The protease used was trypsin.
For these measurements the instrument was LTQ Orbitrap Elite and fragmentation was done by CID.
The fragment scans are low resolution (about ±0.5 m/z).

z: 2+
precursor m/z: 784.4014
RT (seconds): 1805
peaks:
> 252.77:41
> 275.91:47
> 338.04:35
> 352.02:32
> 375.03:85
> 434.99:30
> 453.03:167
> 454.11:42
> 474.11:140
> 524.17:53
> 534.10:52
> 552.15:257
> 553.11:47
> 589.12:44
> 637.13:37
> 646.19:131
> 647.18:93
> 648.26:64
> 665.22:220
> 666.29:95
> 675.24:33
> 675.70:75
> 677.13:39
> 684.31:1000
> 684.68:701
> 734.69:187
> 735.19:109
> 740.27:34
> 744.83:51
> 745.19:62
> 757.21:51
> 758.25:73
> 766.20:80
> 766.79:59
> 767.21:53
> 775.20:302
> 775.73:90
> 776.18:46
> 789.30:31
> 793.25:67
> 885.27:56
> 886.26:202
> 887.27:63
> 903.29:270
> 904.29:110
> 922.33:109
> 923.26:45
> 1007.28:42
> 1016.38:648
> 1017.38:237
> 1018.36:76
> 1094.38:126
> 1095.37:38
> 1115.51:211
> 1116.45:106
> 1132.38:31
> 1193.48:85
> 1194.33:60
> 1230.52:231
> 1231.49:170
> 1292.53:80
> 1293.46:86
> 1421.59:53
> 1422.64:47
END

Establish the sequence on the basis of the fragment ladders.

The precursor, m/z 784.4014 with charge state 2+, has neutral mass 1566.788 Da.

y ladder (C-terminus first), start = water + proton (19.018):
y2 275.91: +256.89 = a gap, perhaps A + W, or C(+57.02) + P, or E + K/Q, or R + T
y3 375.03: +99.12 = V
y4 474.11: +99.08 = V
y5 589.12: +115.01 = D
y6 646.19: +57.07 = G
y8 903.29: +257.10 = a gap, perhaps A + W, or C(+57.02) + P, or E + K/Q, or R + T
y9 1016.38: +113.09 = L/I
y10 1115.51: +99.13 = V
y11 1230.52: +115.01 = D
End of the y ladder to MH+: 337.28 = a gap that this step does not resolve

b ladder as read from the N-terminus, with a proton (1.007) as the base:
b(n) 338.04: +337.03 = a gap that this step does not resolve
b(n) 453.03: +114.99 = D
b(n) 552.15: +99.12 = V
b(n) 665.22: +113.07 = L/I
b(n) 793.25: +128.03 = K/Q
b(n) 922.33: +129.08 = E
b(n) 1094.38: +172.05 = a gap, perhaps A + T, or D + G
b(n) 1193.48: +99.10 = V
b(n) 1292.53: +99.05 = V
b(n) 1421.59: +129.06 = E
From the last b ion to the whole peptide (MH+, less water): 128.19 = K/Q

Result: {337.03}DVL(K/Q)EGDVVE(K/Q), incomplete where a mass is shown. Leu and Ile weigh the same, so both are written L.

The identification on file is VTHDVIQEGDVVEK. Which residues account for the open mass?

VTH weighs 337.175, for the gap of 337.03.
Total: 1566.789 Da calculated, 1566.788 Da from the precursor.

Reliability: very strong
Ion assignments: y2 275.91; y3 375.03; y4 474.11; y5 589.12; y6 646.19; y8 903.29; y9 1016.38; y10 1115.51; y11 1230.52; y12^2 684.31; y13^2 734.69; b3 338.04; b4 453.03; b5 552.15; b6 665.22; b7 793.25; b8 922.33; b10 1094.38; b11 1193.48; b12 1292.53; b13 1421.59; y7-H2O 757.21; y7-NH3 758.25; y8-H2O 885.27; y8-NH3 886.26; y12-H2O^2 675.24; b4-H2O 434.99; b5-H2O 534.10; a5 524.17; b4 13C 454.11; b5 13C 553.11; b6 13C 666.29; y8-NH3 13C 887.27; b8 13C 923.26; y9 13C 1017.38; b10 13C 1095.37; y10 13C 1116.45; b11 13C 1194.33; y11 13C 1231.49; b13 13C 1422.64